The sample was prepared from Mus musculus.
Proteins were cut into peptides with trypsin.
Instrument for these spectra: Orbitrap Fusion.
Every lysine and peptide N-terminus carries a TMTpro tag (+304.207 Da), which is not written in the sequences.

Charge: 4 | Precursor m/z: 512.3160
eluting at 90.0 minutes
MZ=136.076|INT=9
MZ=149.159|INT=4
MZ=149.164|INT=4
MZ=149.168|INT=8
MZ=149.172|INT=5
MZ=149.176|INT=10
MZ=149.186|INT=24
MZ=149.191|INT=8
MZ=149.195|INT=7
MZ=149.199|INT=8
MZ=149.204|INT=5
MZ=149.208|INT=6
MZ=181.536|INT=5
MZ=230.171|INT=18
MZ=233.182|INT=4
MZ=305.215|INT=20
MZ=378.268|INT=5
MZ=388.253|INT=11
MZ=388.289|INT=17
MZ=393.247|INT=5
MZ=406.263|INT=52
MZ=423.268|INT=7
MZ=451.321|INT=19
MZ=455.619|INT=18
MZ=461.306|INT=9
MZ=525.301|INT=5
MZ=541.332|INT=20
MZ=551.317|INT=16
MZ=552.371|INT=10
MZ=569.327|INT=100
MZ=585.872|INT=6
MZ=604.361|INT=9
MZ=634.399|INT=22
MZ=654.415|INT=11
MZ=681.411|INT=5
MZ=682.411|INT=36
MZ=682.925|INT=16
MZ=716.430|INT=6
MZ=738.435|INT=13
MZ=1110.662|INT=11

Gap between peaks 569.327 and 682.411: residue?
That is a gap of 113.084, so it matches leucine or isoleucine (L/I) (residue mass 113.084).

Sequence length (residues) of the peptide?
Residues: 10.

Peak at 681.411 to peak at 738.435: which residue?
The spacing of 57.024 matches glycine (G), whose residue mass is 57.021.

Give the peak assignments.
y1 451.321
y2 552.371
y3 681.411
y4 738.435
y5^2 585.872
y6^2 634.399
y6^3 423.268
y7^2 682.925
y7^3 455.619
b1 406.263
b2 569.327
b3 682.411
b2-H2O 551.317
a1 378.268
a2 541.332
a3 654.415
internal PKGE 716.430
Imm-Y 136.076
intact tag 305.215

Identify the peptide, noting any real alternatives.
TYIPPKGETK, 99%